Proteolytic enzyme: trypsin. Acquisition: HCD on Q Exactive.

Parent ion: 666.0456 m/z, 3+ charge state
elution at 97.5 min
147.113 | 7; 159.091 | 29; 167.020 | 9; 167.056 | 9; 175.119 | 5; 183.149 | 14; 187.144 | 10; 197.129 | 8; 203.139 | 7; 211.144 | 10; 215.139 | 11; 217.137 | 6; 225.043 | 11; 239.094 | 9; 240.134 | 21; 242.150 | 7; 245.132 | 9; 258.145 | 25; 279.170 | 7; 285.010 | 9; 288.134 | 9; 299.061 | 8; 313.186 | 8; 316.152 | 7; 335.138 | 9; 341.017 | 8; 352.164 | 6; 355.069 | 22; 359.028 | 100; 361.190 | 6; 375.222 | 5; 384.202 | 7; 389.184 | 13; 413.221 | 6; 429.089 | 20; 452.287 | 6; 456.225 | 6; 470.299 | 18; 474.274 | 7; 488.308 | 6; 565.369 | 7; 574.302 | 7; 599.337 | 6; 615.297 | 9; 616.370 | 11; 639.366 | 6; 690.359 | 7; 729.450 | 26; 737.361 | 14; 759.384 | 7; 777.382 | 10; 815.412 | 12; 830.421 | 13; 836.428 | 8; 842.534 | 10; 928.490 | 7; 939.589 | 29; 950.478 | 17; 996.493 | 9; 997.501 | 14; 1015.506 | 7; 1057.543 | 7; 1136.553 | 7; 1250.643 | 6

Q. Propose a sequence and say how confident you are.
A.
1. LTEVKDELEPLIQLVEK (0.99)

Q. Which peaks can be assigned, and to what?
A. 939.59 is y8; 729.45 is y6; 258.15 is y2-H2O; 470.30 is y8^2; 815.41 is b7; 616.37 is y5; 215.14 is b2; 842.53 is y7; 187.14 is a2; 197.13 is b2-H2O; 928.49 is b8; 1057.54 is b9; 565.37 is PLIQL internal; 147.11 is y1; 1250.64 is b11-NH3; 488.31 is y4; 599.34 is y5-NH3; 452.29 is PLIQ internal; 375.22 is y3

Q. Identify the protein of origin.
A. Something about silencing protein 10 (Utp3, Q6AXX4), residues 233 to 249.